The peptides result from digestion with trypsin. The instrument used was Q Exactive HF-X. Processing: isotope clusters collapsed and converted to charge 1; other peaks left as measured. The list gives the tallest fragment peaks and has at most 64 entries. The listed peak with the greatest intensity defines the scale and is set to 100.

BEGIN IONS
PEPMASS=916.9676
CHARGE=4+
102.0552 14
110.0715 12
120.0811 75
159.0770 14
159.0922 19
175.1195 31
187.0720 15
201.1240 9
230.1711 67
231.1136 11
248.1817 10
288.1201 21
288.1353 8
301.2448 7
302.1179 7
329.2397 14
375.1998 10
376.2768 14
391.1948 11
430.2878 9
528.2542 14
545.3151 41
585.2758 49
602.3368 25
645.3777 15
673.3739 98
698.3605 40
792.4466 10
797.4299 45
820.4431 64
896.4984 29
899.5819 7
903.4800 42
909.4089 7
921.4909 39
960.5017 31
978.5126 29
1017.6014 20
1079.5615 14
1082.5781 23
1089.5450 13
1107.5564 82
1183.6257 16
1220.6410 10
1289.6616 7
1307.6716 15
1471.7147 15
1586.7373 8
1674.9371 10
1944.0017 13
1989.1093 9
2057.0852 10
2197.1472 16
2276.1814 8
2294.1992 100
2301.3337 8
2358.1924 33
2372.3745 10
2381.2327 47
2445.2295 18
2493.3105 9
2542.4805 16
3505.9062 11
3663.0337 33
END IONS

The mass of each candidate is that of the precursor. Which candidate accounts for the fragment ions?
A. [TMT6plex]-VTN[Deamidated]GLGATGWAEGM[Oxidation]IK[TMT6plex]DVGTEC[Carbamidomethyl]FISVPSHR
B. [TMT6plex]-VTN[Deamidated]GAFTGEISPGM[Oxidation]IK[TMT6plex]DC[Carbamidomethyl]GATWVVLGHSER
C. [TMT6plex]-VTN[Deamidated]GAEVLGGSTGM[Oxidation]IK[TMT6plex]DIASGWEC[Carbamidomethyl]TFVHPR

Chosen: B ([TMT6plex]-VTN[Deamidated]GAFTGEISPGM[Oxidation]IK[TMT6plex]DC[Carbamidomethyl]GATWVVLGHSER).

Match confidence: 0.85
Not ruled out: [TMT6plex]-VTN[Deamidated]GAFTGEISP[Oxidation]GMIK[TMT6plex]DC[Carbamidomethyl]GATWVVLGHSER, 0.15
Assigned peaks under the best match:
102.06	imm E
110.07	imm H
120.08	imm F
159.08	int(TG)
159.09	imm W
175.12	y1+
187.07	int(GE)
201.12	int(IS)
230.17	intact tag
288.12	int(TGE)
288.14	int(TW)
301.24	a1+
302.12	int(PGM[Oxidation])
329.24	b1+
391.19	y3+
430.29	b2+
528.25	y4+
545.32	b3+
585.28	y5+
602.34	b4+
645.38	a5+
673.37	b5+
698.36	y6+
792.45	a6+
797.43	y7+
820.44	b6+
896.50	y8+
903.48	b7-H2O+
921.49	b7+
960.50	b8-H2O+
978.51	b8+
1079.56	a9+
1082.58	y9+
1089.55	b9-H2O+
1107.56	b9+
1183.63	y10+
1220.64	b10+
1289.66	b11-H2O+
1307.67	b11+
1471.71	y13+
1586.74	y14+
1944.00	y15+
2057.09	y16+
2197.15	y18-CH4SO+
2294.20	y19-CH4SO+
2358.19	y19+
2381.23	y20-CH4SO+
2445.23	y20+